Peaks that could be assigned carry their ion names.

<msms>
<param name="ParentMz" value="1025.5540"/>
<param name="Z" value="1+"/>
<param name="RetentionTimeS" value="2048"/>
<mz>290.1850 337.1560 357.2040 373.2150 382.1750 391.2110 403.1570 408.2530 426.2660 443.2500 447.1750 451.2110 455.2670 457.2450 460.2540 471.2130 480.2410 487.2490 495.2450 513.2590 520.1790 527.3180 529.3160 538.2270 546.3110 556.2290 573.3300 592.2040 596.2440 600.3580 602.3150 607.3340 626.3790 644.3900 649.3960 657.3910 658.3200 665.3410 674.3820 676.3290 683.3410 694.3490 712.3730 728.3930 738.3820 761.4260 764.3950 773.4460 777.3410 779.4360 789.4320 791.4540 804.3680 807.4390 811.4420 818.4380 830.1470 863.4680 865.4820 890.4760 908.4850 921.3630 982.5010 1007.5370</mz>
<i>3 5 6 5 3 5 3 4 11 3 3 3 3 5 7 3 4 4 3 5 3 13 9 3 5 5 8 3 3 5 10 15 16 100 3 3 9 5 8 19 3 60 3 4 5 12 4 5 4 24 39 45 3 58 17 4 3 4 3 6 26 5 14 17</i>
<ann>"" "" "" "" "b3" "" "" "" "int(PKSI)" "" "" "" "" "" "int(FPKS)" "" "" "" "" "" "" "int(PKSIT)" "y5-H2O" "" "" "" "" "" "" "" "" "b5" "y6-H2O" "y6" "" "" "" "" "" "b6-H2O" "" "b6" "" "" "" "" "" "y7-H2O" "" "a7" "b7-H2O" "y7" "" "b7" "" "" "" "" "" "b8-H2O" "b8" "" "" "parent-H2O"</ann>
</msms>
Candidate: YAFPKSITV (very high)
Modified residues: none; Theoretical neutral mass: 1024.5593 Da; Precursor mass error: -12.3 ppm; Matched intensity: 67%; Bonds covered: 6 of 8; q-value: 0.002; Protein: Monocarboxylate transporter 1 (SLC16A1, P53985); Residues: 34-42; Organism: Homo sapiens

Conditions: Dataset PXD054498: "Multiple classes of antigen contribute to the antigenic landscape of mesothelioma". The sample under study is from Homo sapiens. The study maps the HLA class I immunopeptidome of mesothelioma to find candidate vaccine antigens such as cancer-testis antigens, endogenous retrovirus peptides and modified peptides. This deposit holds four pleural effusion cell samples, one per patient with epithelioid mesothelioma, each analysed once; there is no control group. The workflow contained no protease digestion step. Instrument = Bruker Daltonics timsTOF series.